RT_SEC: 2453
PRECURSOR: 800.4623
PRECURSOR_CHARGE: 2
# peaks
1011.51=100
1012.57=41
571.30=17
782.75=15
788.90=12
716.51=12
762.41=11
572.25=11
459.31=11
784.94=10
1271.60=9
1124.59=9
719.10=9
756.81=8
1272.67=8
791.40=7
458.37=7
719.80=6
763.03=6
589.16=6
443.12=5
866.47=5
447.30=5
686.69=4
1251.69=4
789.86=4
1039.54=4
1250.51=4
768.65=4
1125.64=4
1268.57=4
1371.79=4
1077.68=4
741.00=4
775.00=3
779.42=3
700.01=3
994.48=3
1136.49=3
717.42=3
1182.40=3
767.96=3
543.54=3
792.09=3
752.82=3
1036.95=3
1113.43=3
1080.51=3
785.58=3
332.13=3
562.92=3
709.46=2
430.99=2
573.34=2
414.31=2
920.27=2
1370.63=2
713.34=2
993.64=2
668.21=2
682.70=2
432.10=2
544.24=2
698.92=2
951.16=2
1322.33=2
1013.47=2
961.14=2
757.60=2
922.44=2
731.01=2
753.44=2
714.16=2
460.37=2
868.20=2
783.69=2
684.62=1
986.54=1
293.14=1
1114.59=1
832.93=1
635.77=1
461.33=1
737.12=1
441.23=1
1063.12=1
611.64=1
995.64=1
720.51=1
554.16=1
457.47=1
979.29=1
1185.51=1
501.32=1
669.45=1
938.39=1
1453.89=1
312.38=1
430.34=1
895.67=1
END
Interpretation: QTVFLPVVGLVDANK
Posterior probability: 0.99
Alternative assignments: none
Mods: none | Molecular formula: C74H122N18O21 | Precursor error: +4.3 ppm | Protein: Proteasome regulatory ATPase subunit 5 (Tb07.22O10.660, Q57XL9) | Position in protein: 135-149 | Organism: Trypanosoma brucei | Neutral mass: 1598.910 Da
Assigned peaks:
  1011.51 y10
  1012.57 y10+i
  571.30 b5-18
  716.51 y7
  459.31 b4-17
  1271.60 y12
  1124.59 y11
  1272.67 y12+i
  791.40 prec-18^2
  589.16 b5
  866.47 b8-18
  447.30 y4
  1251.69 b12-17
  1250.51 b12-18
  1268.57 b12
  994.48 y10-17
  1136.49 b11-17
  717.42 y7+i
  785.58 b7
  332.13 y3
  562.92 y11^2
  460.37 b4-17+i
  995.64 y10-17+i

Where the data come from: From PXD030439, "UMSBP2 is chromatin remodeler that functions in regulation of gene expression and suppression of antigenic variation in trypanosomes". The sample material stems from Trypanosoma brucei. Cleaved with trypsin. MS2 spectra: CID, acquired on LTQ Orbitrap. Expect fragment mass errors of up to 0.5 m/z.